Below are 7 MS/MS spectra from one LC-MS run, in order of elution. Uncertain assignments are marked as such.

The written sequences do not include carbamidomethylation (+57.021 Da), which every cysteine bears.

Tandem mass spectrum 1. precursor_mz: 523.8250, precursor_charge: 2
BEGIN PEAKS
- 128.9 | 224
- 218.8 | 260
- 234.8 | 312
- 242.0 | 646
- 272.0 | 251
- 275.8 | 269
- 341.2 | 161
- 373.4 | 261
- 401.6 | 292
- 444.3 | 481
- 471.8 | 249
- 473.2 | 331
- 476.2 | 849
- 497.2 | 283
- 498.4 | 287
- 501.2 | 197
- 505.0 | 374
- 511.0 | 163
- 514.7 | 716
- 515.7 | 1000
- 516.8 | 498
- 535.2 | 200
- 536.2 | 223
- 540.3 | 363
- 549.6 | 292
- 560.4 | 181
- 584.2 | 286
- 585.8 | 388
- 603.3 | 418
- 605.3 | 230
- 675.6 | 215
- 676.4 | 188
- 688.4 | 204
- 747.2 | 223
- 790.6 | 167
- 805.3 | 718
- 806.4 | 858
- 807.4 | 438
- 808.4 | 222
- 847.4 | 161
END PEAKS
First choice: no reliable match

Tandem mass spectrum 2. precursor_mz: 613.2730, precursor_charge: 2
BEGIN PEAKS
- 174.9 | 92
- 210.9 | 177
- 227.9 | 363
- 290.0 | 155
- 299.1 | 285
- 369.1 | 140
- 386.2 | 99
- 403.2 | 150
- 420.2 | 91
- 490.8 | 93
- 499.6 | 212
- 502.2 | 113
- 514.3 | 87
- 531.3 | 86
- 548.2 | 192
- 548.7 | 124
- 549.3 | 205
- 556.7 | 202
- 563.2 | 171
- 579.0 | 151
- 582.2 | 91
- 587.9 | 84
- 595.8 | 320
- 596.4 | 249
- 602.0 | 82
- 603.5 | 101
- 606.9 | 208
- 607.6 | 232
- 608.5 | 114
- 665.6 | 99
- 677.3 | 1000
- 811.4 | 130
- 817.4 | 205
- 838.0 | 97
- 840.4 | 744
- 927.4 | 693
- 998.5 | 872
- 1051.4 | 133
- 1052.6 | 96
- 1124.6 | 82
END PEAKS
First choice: INASYNCIDR (99%)
Precursor mass error: -19.8 ppm
Peak labels: 174.9 (y1), 210.9 (b2-NH3), 227.9 (b2), 290.0 (y2), 299.1 (b3), 369.1 (b4-NH3), 386.2 (b4), 403.2 (y3), 499.6 (y8^2), 531.3 (b5-H2O), 549.3 (b5), 556.7 (y9^2), 563.2 (y4), 677.3 (y5), 840.4 (y6), 927.4 (y7), 998.5 (y8), 1051.4 (b9)

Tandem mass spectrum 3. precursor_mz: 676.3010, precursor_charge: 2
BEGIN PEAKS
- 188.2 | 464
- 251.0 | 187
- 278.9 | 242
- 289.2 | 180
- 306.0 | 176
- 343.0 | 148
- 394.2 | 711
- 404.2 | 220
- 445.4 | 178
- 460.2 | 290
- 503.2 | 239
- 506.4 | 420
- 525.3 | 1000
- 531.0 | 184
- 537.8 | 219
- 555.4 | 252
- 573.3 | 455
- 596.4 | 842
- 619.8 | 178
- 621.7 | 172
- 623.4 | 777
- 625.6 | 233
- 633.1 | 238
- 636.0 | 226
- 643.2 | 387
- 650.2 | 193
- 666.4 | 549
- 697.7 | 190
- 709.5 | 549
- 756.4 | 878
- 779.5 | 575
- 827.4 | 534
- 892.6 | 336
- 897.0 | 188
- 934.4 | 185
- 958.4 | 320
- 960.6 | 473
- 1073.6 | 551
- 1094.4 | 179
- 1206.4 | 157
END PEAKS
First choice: DYGGSYLAMCSK (90%)
Precursor mass error: +21.5 ppm
Peak labels: 251.0 (a2), 394.2 (y3), 525.3 (y4), 596.4 (y5), 643.2 (b6), 709.5 (y6), 756.4 (b7), 827.4 (b8), 958.4 (b9), 1073.6 (y10)

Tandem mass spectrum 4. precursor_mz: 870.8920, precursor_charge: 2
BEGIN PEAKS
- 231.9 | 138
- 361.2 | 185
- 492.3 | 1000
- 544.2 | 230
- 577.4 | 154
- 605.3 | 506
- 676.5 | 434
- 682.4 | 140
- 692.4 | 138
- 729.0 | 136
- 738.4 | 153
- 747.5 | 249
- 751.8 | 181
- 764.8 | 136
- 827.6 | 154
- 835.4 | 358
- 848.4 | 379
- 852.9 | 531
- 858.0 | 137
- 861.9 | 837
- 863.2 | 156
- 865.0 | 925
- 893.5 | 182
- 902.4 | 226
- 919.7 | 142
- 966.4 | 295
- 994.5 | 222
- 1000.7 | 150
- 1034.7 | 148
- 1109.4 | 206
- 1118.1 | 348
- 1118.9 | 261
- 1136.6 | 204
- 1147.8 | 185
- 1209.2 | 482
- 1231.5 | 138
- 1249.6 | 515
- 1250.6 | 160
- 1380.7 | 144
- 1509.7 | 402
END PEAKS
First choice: VFDSEEAASEAIMEGR (90%)
Precursor mass error: +1.3 ppm
Peak labels: 361.2 (y3), 492.3 (y4), 605.3 (y5), 676.5 (y6), 861.9 (precursor-H2O^2), 1034.7 (y10), 1136.6 (b11), 1231.5 (b12-H2O), 1249.6 (b12), 1250.6 (b12+i), 1380.7 (b13), 1509.7 (b14)

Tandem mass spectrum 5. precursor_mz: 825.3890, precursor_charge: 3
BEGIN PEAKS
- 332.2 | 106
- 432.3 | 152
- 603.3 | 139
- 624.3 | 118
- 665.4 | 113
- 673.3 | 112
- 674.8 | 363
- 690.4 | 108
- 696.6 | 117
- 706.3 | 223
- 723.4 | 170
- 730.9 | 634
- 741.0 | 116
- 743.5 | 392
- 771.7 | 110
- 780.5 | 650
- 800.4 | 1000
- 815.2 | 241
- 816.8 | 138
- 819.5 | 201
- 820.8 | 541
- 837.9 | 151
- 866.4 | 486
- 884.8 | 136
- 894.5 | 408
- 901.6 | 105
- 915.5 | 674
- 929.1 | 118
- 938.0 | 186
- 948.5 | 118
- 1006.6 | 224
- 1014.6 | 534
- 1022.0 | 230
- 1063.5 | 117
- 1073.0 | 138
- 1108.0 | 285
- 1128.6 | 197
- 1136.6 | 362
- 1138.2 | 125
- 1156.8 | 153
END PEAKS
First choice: MAEMNEIEDGKVIVDGPDVGDLK (99%)
Precursor mass error: -10.7 ppm
Peak labels: 332.2 (b3), 432.3 (y4), 706.3 (b6), 730.9 (b13^2), 743.5 (y7), 780.5 (b14^2), 800.4 (y8), 837.9 (b15^2), 866.4 (b16^2), 884.8 (y17^2), 915.5 (y9), 948.5 (b8), 1006.6 (y19^2), 1014.6 (y10), 1022.0 (b19^2), 1063.5 (b9), 1108.0 (b21^2), 1136.6 (y21^2)

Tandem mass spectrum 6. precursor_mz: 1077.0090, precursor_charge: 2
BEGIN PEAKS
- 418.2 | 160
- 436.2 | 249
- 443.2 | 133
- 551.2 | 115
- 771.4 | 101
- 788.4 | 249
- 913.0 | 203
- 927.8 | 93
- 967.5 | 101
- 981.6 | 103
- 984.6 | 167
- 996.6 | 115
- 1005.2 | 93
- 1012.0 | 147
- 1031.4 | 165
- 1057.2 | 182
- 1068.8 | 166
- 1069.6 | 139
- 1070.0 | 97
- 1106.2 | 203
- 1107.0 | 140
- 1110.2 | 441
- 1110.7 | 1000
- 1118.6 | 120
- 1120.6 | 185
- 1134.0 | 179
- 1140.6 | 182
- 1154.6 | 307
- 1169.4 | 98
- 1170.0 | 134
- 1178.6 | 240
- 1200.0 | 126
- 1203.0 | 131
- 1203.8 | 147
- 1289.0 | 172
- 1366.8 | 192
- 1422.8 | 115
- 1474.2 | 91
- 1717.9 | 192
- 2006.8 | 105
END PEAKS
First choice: SLEIVMDLLATMREDCEK (90%)
Precursor mass error: -8.3 ppm
Peak labels: 418.2 (y3-H2O), 436.2 (y3), 443.2 (b4), 551.2 (y4), 788.4 (b7), 967.5 (y7), 996.6 (b9-H2O), 1717.9 (b15), 2006.8 (b17)

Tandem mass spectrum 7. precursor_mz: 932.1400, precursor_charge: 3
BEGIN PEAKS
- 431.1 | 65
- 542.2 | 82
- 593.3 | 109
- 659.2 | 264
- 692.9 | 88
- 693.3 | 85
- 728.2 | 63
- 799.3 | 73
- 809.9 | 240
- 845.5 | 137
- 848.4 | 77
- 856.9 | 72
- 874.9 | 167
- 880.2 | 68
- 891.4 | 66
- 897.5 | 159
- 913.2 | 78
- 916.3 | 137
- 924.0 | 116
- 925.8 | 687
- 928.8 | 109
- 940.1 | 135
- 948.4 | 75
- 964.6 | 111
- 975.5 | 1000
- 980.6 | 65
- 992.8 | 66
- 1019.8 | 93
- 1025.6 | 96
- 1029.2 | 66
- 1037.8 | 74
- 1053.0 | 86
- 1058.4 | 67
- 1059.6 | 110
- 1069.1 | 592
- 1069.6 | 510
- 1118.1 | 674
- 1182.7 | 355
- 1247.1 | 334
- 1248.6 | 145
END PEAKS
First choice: LGEMEVWAMEAYGAAHALQEFLTVK (90%)
Precursor mass error: +17.0 ppm
Peak labels: 431.1 (b4), 542.2 (b5-H2O), 593.3 (y10^2), 659.2 (b6), 692.9 (y13^2), 809.9 (y15^2), 845.5 (b7), 874.9 (y16^2), 916.3 (b8), 940.1 (y17^2), 975.5 (y18^2), 1059.6 (y19-H2O^2), 1118.1 (y20^2), 1182.7 (y21^2), 1248.6 (y22^2)

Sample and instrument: Organism of origin: Desulfosarcina variabilis str. Montpellier. Experimental condition: strain: 3be13; material: cell pellet. Protease used: trypsin. Instrument for these spectra: Bruker Daltonics amaZon series. MS2 resolution: low (0.5 m/z tolerance).